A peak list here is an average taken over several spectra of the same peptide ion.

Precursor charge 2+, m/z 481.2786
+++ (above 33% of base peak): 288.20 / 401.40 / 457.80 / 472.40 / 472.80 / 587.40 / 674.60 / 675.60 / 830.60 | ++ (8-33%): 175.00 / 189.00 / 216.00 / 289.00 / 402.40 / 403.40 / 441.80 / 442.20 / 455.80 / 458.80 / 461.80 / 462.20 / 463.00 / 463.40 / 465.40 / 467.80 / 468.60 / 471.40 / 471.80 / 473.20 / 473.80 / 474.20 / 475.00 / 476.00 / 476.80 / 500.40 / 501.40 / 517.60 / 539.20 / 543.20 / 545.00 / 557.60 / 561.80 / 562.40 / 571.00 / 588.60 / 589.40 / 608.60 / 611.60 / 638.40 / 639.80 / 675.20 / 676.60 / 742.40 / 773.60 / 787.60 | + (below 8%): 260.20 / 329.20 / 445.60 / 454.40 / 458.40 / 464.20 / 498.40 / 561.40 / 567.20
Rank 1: MGVSSVLLR, 0.99
Mods: none
Formula: C41H76N12O12S
Explained intensity: 36%
Protein: Novel acetylcholine receptor chaperone (tmem35a, Q58EL2)
Taxon: Danio rerio
Interpreted peaks: 175.00 -> y1; 189.00 -> b2; 260.20 -> a3; 288.20 -> y2 or b3; 401.40 -> y3; 462.20 -> b5; 472.40 -> precursor-H2O++; 500.40 -> y4; 561.40 -> b6; 587.40 -> y5; 674.60 -> y6; 773.60 -> y7; 787.60 -> b8; 830.60 -> y8

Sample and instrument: The sample material stems from Danio rerio. Precursors were fragmented using CID. Fragment m/z values are accurate only to about 0.5.